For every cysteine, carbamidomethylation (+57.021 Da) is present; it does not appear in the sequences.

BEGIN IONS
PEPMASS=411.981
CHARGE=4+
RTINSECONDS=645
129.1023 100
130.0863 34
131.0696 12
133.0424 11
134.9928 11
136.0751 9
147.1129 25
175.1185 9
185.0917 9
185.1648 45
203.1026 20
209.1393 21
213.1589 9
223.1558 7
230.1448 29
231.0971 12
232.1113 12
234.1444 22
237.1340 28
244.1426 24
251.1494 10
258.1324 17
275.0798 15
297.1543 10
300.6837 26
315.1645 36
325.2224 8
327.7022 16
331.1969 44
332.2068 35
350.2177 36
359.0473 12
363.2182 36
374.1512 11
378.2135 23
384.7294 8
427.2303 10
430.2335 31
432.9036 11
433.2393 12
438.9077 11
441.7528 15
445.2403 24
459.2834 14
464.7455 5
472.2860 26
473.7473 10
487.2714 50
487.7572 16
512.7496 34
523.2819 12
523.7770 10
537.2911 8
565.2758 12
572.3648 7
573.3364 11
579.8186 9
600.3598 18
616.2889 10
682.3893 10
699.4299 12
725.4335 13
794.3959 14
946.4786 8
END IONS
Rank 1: HVLHLVCNVKNPSK
How sure: 99%
PTMs: only the fixed ones; Formula: C72H121N23O19S; Matched intensity: 62%; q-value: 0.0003; Protein: Homocysteine-responsive endoplasmic reticulum-resident ubiquitin-like domain member 1 protein (Herpud1, Q9JJK5); Taxon: Mus musculus; Stretches of unproven order: H1-V2, N8-V9
Fragment annotation:
y1-18: 129.1023
y1-17: 130.0863
C(cam) immonium: 133.0424
y1: 147.1129
int PS: 185.0917
int VL-28: 185.1648
a2: 209.1393
int VL: 213.1589
int LH-28: 223.1558
y2: 234.1444
b2: 237.1340
b4(2+): 244.1426
int LH: 251.1494
int CN: 275.0798
b5(2+): 300.6837
y6-18(2+): 327.7022
y3: 331.1969
b3-18: 332.2068
b3: 350.2177
int VCN: 374.1512
y4-18: 427.2303
b7(2+): 430.2335
b11(3+): 438.9077
y4: 445.2403
a4: 459.2834
y8(2+): 473.7473
b4: 487.2714
y9(2+): 523.2819
a5: 572.3648
y5: 573.3364
y10(2+): 579.8186
b5: 600.3598
b6: 699.4299
y8: 946.4786

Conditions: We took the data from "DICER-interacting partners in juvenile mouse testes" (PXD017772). Sampled organism(s): Mus musculus. Sample conditions: material: testis lysate; time: 17-18 days postpartum; treatment: anti-DICER immunoprecipitation; extract: immunoprecipitate, on-bead trypsin digest. The digest was prepared with trypsin. Fragmentation by HCD; spectra measured on Q Exactive HF-X.